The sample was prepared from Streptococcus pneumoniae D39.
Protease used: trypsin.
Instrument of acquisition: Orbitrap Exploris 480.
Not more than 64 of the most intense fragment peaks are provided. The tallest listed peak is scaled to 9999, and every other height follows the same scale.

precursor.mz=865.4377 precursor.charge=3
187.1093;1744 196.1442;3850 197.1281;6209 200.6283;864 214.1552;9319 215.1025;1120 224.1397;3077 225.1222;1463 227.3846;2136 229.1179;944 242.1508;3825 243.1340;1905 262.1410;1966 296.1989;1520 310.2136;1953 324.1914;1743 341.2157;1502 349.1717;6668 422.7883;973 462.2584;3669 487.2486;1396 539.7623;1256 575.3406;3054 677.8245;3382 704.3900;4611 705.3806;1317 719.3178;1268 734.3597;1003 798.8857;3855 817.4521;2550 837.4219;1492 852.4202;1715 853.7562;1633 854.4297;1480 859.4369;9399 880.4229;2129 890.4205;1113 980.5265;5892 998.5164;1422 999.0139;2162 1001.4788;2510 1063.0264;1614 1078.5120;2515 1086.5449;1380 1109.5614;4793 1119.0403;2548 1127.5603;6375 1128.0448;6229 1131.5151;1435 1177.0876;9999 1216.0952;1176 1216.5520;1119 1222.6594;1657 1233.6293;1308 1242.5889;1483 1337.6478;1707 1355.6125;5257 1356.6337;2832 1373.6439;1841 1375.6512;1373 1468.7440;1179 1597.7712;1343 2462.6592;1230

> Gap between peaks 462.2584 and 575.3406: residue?
Here the gap is 113.0822, a match for leucine or isoleucine (L/I) with its residue mass of 113.0841.

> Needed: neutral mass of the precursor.
2593.291 Da = 3 × (m/z − 1.00728).

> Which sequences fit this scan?
QLVEENRPEYNIEYIELLSDK, 99%

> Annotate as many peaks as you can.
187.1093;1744 [none] 196.1442;3850 [none] 197.1281;6209 [none] 200.6283;864 [none] 214.1552;9319 [a(2)] 215.1025;1120 [none] 224.1397;3077 [b(2)-H2O] 225.1222;1463 [b(2)-NH3] 227.3846;2136 [none] 229.1179;944 [int. VE] 242.1508;3825 [b(2)] 243.1340;1905 [int. IE] 262.1410;1966 [y(2)] 296.1989;1520 [none] 310.2136;1953 [none] 324.1914;1743 [b(3)-NH3] 341.2157;1502 [b(3)] 349.1717;6668 [y(3)] 422.7883;973 [none] 462.2584;3669 [y(4)] 487.2486;1396 [none] 539.7623;1256 [b(9)-NH3++] 575.3406;3054 [y(5)] 677.8245;3382 [b(11)-H2O++] 704.3900;4611 [y(6)] 705.3806;1317 [none] 719.3178;1268 [none] 734.3597;1003 [b(12)-H2O++] 798.8857;3855 [b(13)-H2O++] 817.4521;2550 [none] 837.4219;1492 [none] 852.4202;1715 [b(7)-NH3] 853.7562;1633 [none] 854.4297;1480 [y(14)-H2O++] 859.4369;9399 [prec-H2O+++] 880.4229;2129 [b(14)-H2O++] 890.4205;1113 [none] 980.5265;5892 [y(8)] 998.5164;1422 [y(16)++] 999.0139;2162 [y(16)++ isotope] 1001.4788;2510 [b(16)-H2O++] 1063.0264;1614 [y(17)++] 1078.5120;2515 [b(9)-NH3] 1086.5449;1380 [none] 1109.5614;4793 [y(9)] 1119.0403;2548 [y(18)-NH3++] 1127.5603;6375 [y(18)++] 1128.0448;6229 [none] 1131.5151;1435 [none] 1177.0876;9999 [y(19)++] 1216.0952;1176 [b(20)-NH3++] 1216.5520;1119 [none] 1222.6594;1657 [y(10)] 1233.6293;1308 [y(20)++] 1242.5889;1483 [none] 1337.6478;1707 [none] 1355.6125;5257 [b(11)-NH3] 1356.6337;2832 [none] 1373.6439;1841 [none] 1375.6512;1373 [none] 1468.7440;1179 [none] 1597.7712;1343 [b(13)-NH3] 2462.6592;1230 [none]

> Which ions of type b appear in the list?
b2 and b3.